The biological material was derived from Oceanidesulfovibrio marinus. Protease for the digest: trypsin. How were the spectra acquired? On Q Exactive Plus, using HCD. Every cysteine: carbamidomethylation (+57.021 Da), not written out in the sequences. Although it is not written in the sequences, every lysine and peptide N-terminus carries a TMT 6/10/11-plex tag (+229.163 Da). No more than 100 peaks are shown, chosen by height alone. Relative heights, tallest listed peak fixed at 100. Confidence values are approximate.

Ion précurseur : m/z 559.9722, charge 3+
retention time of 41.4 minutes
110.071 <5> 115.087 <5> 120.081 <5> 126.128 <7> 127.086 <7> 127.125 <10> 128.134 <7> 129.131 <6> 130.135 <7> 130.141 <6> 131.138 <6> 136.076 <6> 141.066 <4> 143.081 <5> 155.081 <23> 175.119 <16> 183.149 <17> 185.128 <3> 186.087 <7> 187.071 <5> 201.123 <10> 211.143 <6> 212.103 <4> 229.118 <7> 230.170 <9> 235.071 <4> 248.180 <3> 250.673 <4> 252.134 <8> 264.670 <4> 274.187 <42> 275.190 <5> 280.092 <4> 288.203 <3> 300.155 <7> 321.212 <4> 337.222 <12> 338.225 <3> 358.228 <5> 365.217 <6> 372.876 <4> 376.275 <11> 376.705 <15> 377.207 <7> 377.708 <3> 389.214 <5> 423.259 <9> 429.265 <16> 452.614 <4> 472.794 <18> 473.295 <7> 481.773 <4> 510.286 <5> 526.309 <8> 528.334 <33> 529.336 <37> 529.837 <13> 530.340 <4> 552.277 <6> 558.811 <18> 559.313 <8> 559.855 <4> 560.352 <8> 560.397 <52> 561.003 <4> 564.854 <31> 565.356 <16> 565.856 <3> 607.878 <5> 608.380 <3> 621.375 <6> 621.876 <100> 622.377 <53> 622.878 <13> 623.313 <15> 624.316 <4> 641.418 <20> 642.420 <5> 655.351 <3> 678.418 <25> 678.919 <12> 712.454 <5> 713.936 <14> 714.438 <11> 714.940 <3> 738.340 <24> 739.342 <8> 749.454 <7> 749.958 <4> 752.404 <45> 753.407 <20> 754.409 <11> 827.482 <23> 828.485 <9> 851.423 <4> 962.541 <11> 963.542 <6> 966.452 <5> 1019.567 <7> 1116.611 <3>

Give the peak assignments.
y1	175.12
y2	274.19
y3	389.21
y4	552.28
y5	623.31
y6	738.34
y7	851.42
y8	966.45
b1	358.23
b2	429.27
b3	528.33
b4	641.42
b5	712.45
b6	827.48
LAD internal	300.16
imm Y	136.08
whole tag	230.17
reporter	126.13
reporter	127.13
reporter	128.13
reporter	129.13
reporter	130.14
reporter	130.14
reporter	131.14
y2 isotope	275.19
y5 isotope	624.32
b4 isotope	642.42
y6 isotope	739.34
b6 isotope	828.49

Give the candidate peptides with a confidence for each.
#1 QAVLADIDAYDVR, confident

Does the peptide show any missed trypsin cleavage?
Count: 0.

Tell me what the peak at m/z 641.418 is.
At m/z 641.418 the ion is b4, which denotes the first 4 residues (QAVL), charge 1+.

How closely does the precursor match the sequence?
Against the calculated m/z of 559.9718, the error is +0.7 ppm.

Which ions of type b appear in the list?
b1, b2, b3, b4, b5 and b6.